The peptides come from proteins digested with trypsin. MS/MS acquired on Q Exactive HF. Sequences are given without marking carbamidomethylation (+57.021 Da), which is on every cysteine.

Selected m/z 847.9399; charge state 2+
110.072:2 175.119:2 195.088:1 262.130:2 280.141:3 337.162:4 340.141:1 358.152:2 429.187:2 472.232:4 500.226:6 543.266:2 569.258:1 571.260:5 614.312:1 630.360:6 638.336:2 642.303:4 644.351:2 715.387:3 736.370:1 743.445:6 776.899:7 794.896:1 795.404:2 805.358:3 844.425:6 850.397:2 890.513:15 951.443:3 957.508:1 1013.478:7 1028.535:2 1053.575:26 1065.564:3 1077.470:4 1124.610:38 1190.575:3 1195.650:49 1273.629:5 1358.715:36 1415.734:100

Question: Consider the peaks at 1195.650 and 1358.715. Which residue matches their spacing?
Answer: The gap comes to 163.065. The residue that fits is tyrosine (Y), residue mass 163.063.

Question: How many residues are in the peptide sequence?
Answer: It has 16 residues.

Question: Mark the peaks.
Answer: 175.119 y(1); 630.360 y(6); 743.445 y(7); 890.513 y(8); 1053.575 y(9); 1124.610 y(10); 1195.650 y(11); 1358.715 y(12); 1415.734 y(13); 776.899 y(14)(2+); 280.141 b(3); 337.162 b(4); 500.226 b(5); 571.260 b(6); 642.303 b(7); 805.358 b(8); 262.130 b(3)-H2O; 472.232 a(5); 543.266 a(6); 195.088 HG internal; 358.152 HGY internal; 429.187 AHGY internal; 110.072 immonium H

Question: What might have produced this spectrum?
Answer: {"AAHGYAAYFLGGLLDR": "almost certain, 99%"}

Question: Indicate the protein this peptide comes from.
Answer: Proteasome subunit beta (BN1205_058240, B9PX34, Toxoplasma gondii), residues 128 to 143.

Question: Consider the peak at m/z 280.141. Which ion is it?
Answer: Assignment for m/z 280.141: b(3), i.e. the first 3 residues (AAH), charge 1+.